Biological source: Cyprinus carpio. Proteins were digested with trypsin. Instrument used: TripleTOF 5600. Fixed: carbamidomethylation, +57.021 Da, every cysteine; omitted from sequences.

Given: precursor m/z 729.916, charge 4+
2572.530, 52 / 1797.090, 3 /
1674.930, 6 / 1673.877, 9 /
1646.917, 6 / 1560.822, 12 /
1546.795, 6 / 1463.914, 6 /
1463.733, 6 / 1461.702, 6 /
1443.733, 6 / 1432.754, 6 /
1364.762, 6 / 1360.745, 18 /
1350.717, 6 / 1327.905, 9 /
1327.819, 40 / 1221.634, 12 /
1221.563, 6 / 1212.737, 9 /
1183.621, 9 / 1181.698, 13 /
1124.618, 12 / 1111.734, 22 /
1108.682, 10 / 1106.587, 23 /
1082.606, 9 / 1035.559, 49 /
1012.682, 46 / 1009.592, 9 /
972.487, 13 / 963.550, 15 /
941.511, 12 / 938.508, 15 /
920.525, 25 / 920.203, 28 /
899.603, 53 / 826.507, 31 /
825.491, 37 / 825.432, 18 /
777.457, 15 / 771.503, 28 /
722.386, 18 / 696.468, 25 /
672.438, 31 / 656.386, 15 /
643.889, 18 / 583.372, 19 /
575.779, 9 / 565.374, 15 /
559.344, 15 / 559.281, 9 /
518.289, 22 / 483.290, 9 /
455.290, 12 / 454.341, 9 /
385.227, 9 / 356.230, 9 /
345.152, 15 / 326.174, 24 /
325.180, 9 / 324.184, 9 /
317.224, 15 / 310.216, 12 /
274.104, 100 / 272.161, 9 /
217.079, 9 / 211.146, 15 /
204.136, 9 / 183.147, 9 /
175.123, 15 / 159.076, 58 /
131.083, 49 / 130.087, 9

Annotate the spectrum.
{"274.104": "b3", "159.076": "b2", "899.603": "y8", "2572.530": "y24", "131.083": "a2", "1012.682": "y9", "1327.819": "y12", "672.438": "y6", "826.507": "y15 2+", "771.503": "y7", "920.203": "y26 3+", "326.174": "int PLD", "1111.734": "y10", "211.146": "int PL", "317.224": "y3", "559.344": "y5", "1181.698": "y22 2+", "310.216": "int PLV", "455.290": "int VLEI", "130.087": "y1-NH3", "204.136": "y2", "454.341": "int LKVL", "1082.606": "y20 2+"}

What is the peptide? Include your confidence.
- SADAPLVVRPDSGNPLDTVLKVLEILGK | near certain, 99%

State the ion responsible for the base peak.
m/z 274.104 = b3; the first 3 residues (SAD), charge 1+.